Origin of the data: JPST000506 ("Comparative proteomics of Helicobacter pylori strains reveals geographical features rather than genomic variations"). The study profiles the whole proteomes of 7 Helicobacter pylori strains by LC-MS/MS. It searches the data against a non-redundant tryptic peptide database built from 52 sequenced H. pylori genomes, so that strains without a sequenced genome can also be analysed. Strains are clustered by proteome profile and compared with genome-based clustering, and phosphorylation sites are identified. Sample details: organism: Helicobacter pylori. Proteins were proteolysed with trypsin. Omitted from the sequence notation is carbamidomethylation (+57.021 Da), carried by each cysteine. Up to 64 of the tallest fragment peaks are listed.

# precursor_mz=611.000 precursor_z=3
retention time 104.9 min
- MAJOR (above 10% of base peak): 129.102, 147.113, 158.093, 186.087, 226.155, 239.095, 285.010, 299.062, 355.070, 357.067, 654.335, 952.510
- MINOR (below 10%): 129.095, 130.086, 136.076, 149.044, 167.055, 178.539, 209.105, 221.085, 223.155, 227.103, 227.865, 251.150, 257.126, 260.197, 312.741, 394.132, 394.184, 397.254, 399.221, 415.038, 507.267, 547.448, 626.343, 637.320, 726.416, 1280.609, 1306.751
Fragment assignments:
| m/z | ion |
|---|---|
| 129.102 | y1-18 |
| 130.086 | y1-17 |
| 147.113 | y1 |
| 158.093 | a2 |
| 186.087 | b2 |
| 257.126 | b3 |
| 260.197 | y2 |
| 394.184 | b4 |
| 397.254 | y3 |
| 507.267 | b5 |
| 626.343 | a6 |
| 654.335 | b6 |
| 726.416 | y6 |
| 952.510 | y8 |
Proposed peptide: NAAHLFPKPEETVHLK
Conf.: 0.99
Alternative assignments: n/a
Modifications: none | Share of listed intensity explained: 43% | Measured neutral mass: 1829.978 Da | Order not shown by the fragments: N1-A2, P7-K8, P9-E10, E11-V13